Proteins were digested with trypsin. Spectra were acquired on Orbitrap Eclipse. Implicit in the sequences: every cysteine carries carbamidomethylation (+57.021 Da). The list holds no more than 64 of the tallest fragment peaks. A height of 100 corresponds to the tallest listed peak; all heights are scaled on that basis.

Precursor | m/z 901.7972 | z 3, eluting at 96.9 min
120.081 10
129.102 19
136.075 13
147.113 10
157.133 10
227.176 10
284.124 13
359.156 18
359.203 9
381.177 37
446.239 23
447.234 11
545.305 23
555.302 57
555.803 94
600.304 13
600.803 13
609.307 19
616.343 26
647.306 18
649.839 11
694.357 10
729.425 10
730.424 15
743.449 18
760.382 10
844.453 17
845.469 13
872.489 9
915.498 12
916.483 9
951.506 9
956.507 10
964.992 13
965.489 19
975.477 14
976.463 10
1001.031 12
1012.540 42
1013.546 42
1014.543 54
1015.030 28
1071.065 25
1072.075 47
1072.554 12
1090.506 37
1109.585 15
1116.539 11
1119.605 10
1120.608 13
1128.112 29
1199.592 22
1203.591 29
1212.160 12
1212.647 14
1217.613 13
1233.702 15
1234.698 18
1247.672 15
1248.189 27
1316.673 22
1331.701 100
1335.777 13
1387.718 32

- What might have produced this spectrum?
  KLM(+15.99)QLLEEDTVAILDSQLNEEQK, 0.99

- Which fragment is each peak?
  129.102  y1-H2O
147.113  y1
600.304  b10-H2O++
600.803  b10-NH3++
609.307  b10++
647.306  y5
649.839  b11-H2O++
694.357  b12++
743.449  b6
760.382  y6
872.489  b7
975.477  y8
1090.506  y9
1199.592  b10-H2O
1203.591  y10
1217.613  b10
1316.673  b11
1387.718  b12
Probable second peptide in the scan: SSSAGELLYLPIKDTNTHVILPAAPPADLAVSPSR, 4+, precursor 900.99. Ions: y3 359.203, y4 446.239, y5 545.305, y6 616.343, y7 729.425, y8 844.453, y10 1012.540